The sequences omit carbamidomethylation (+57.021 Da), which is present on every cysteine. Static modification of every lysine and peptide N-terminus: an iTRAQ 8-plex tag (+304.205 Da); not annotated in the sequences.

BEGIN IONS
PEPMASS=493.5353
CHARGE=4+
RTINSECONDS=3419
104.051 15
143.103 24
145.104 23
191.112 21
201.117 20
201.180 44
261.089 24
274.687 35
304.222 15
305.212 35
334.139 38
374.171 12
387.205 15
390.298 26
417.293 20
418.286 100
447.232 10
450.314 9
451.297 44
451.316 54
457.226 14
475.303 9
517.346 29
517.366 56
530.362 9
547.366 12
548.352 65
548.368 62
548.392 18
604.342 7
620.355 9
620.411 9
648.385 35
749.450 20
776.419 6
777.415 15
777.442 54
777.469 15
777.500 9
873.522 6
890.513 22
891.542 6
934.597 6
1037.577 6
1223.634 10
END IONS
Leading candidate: IVMELFADVTPK
Chance of being right: 99%
Modified residues: only the fixed ones; Formula: C77[13C]14H151N19[15N]2O24S; Precursor error: -12.7 ppm; Bonds covered: 9 of 11; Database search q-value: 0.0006; Protein match: Peptidyl-prolyl cis-trans isomerase (Ahy_A06g027576, A0A445CP77); Species: Arachis hypogaea
Peak assignments: {"104.05": "immonium M", "201.12": "VT internal", "261.09": "ME internal", "274.69": "y2++", "305.21": "cleaved tag", "334.14": "FAD internal", "374.17": "MEL internal", "390.30": "a1+", "418.29": "b1+", "451.32": "y1+", "517.37": "b2+", "548.37": "y2+", "620.41": "a3+", "648.39": "b3+", "749.45": "a4+", "777.42": "y11++", "777.44": "b4+", "890.51": "b5+", "1037.58": "b6+", "1223.63": "b8+"}

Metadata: The sample was obtained from Arachis hypogaea. The sample: run type: fraction series; material: shell; extract: high-pH reversed-phase peptide fraction; itraq channels: mixed treatment conditions. The enzyme used for digestion was trypsin. The instrument was TripleTOF 5600.